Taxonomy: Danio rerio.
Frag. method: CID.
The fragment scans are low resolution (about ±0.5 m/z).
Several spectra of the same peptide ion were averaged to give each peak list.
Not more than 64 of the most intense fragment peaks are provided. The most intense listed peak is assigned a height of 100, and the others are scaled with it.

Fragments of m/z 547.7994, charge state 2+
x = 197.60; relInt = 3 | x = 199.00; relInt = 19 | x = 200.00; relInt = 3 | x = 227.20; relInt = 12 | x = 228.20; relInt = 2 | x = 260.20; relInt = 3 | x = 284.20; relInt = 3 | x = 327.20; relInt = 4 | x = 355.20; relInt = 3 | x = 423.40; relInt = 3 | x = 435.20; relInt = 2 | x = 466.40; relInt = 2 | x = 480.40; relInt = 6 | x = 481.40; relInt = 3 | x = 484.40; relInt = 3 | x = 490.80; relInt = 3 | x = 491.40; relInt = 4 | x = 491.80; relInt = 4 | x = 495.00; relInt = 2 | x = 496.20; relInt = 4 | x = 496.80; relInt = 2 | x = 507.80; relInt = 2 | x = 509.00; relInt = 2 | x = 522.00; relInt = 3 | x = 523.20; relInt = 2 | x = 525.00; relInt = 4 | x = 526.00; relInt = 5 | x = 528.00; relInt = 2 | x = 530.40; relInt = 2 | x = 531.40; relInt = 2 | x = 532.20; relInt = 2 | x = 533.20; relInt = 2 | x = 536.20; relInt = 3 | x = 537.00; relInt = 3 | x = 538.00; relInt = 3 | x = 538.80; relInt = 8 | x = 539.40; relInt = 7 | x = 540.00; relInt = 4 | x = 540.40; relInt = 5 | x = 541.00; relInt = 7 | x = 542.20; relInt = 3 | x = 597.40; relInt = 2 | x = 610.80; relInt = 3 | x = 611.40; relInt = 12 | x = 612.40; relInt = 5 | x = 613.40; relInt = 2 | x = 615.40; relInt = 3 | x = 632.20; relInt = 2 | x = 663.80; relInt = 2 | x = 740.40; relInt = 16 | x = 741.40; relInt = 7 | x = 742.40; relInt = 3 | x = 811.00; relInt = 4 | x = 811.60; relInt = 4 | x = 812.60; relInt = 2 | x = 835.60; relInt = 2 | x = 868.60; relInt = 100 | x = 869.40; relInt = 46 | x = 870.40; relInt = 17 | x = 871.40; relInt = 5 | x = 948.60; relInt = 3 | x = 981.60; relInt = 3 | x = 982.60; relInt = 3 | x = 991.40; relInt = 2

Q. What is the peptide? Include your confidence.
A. {"LLGAEMGYLK": 0.99}

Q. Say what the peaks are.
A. 199.00 a2, 227.20 b2, 260.20 y2, 284.20 b3, 327.20 a4, 355.20 b4, 423.40 y3, 466.40 b5-18, 480.40 y4, 481.40 y4 iso1, 484.40 b5, 597.40 b6-18, 611.40 y5, 612.40 y5 iso1, 615.40 b6, 740.40 y6, 741.40 y6 iso1, 811.60 y7, 812.60 y7 iso1, 835.60 b8, 868.60 y8, 869.40 y8 iso1, 948.60 b9, 981.60 y9